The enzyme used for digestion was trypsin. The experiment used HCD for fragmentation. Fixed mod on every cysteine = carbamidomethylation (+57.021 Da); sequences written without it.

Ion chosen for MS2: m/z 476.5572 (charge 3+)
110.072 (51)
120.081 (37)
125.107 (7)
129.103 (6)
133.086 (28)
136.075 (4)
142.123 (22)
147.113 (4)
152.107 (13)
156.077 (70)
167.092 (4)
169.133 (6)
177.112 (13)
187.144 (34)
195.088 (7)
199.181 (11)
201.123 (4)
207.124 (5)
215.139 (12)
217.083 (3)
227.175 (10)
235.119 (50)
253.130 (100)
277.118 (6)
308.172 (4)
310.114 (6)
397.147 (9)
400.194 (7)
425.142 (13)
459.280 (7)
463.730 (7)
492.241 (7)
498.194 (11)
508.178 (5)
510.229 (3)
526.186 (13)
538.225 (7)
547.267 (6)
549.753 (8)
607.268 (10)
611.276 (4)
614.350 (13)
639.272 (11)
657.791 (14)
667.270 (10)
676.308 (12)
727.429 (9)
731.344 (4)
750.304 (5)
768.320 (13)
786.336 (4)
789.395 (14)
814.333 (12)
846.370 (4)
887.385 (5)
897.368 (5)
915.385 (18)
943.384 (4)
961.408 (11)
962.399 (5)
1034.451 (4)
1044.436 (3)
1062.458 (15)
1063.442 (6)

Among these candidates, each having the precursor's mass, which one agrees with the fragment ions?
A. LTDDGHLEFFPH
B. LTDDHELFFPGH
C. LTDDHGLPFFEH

A, i.e. LTDDGHLEFFPH. Counting the matched b and y ions gives 13 for A, 6 for B and 9 for C.

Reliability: very high, 99%
What each peak is: 110.072 -> imm(H), 120.081 -> imm(F), 156.077 -> y1, 167.092 -> int GH-CO, 187.144 -> a2, 195.088 -> int GH, 215.139 -> b2, 217.083 -> int TD, 235.119 -> y2-H2O, 253.130 -> y2, 277.118 -> int EF, 308.172 -> int GHL, 310.114 -> int DGH, 400.194 -> y3, 425.142 -> int DDGH, 463.730 -> y7 2+, 492.241 -> y8 2+, 547.267 -> y4, 549.753 -> y9 2+, 607.268 -> y10 2+, 611.276 -> a6, 639.272 -> b6, 657.791 -> y11 2+, 676.308 -> y5, 789.395 -> y6